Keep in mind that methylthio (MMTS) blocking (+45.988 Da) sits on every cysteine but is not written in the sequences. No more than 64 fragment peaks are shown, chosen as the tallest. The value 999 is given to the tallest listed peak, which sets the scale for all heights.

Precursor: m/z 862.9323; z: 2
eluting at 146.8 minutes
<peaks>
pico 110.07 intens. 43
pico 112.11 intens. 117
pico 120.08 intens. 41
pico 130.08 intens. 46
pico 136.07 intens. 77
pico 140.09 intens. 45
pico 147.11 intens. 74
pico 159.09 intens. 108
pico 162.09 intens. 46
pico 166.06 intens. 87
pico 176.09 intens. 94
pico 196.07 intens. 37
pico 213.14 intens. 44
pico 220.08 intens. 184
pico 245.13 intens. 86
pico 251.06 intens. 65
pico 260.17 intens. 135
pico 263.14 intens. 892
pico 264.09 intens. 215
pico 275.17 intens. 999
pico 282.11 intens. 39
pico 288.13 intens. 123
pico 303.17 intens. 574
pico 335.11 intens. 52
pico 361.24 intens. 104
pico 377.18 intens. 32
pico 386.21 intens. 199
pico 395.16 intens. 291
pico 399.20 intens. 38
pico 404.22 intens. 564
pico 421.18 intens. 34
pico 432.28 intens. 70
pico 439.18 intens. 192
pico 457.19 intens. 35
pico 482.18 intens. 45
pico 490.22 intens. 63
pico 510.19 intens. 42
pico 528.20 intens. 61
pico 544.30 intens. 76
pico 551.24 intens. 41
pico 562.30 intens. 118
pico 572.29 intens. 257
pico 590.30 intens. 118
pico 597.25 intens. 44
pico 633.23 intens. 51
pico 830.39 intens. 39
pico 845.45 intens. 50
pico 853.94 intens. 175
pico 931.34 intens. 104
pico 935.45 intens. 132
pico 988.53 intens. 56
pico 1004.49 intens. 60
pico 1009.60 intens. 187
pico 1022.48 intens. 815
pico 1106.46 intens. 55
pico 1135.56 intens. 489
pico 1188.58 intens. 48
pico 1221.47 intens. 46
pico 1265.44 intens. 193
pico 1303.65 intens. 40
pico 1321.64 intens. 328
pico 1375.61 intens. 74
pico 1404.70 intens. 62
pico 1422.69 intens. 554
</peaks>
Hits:
- [+26.0157]-YLTWLSEDQMATIK [0.80]
Observed mass: 1723.850 Da
Fragment ions:
y1	147.11
y4	432.28
y8	935.45
y9	1022.48
y10	1135.56
y11	1321.64
y12	1422.69
b2	303.17
b3	404.22
b4	590.30
b3-18	386.21
b4-18	572.29
a1	162.09
a2	275.17
a4	562.30
int(TW)	288.13
imm. Y	136.07
imm. W	159.09

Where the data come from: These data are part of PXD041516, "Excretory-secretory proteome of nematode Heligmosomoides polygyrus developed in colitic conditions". Origin (species): Heligmosomoides polygyrus bakeri. The sample: material: excretory-secretory products; time: L4 stage (6 days post infection). Digestion of the proteins employed trypsin. The spectra were recorded on LTQ Orbitrap Elite.